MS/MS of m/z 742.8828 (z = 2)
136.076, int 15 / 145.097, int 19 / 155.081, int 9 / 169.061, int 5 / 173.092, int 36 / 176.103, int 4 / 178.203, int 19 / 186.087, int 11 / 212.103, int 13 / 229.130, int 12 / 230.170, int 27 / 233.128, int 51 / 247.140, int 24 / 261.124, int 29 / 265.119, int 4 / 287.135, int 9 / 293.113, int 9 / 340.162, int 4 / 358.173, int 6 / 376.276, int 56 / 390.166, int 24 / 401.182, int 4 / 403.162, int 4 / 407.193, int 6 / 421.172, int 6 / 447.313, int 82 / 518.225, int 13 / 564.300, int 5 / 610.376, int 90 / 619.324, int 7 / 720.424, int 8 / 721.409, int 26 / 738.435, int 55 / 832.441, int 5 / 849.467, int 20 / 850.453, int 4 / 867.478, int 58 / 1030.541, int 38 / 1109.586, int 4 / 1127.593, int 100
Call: ATGQPYEQYAK(+229.16) [very high, 99%]
Modifications: a TMT 6/10/11-plex tag on K11 | Molecular formula: C64[13C]4H102N15[15N]O21 | Matched intensity: 91% | Bond coverage: 8 of 10
Ion assignments:
136.076, int 15 imm Y / 145.097, int 19 a2 / 155.081, int 9 b2-H2O / 169.061, int 5 ? / 173.092, int 36 b2 / 176.103, int 4 ? / 178.203, int 19 ? / 186.087, int 11 internal-GQ / 212.103, int 13 b3-H2O / 229.130, int 12 ? / 230.170, int 27 whole tag / 233.128, int 51 internal-PY-CO / 247.140, int 24 ? / 261.124, int 29 internal-PY / 265.119, int 4 internal-YE-CO / 287.135, int 9 internal-TGQ / 293.113, int 9 internal-YE / 340.162, int 4 b4-H2O / 358.173, int 6 b4 / 376.276, int 56 y1 / 390.166, int 24 internal-PYE / 401.182, int 4 ? / 403.162, int 4 internal-YEQ-H2O / 407.193, int 6 ? / 421.172, int 6 internal-YEQ / 447.313, int 82 y2 / 518.225, int 13 internal-QPYE / 564.300, int 5 y7++ / 610.376, int 90 y3 / 619.324, int 7 y8-H2O++ / 720.424, int 8 y4-H2O / 721.409, int 26 y4-NH3 / 738.435, int 55 y4 / 832.441, int 5 ? / 849.467, int 20 y5-H2O / 850.453, int 4 y5-NH3 / 867.478, int 58 y5 / 1030.541, int 38 y6 / 1109.586, int 4 y7-H2O / 1127.593, int 100 y7

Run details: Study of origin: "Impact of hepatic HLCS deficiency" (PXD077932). Sample origin: Mus musculus. Conditions of this sample: run type: fraction series; material: liver; genotype: Hlcs floxed; time: 24 h fasted; tmt mix: eGFP-injected control and iCre-injected Hlcs liver knockout; fraction: 8. Protein cleavage by trypsin. Peptides were fragmented with HCD and the spectra were recorded on Orbitrap Fusion Lumos.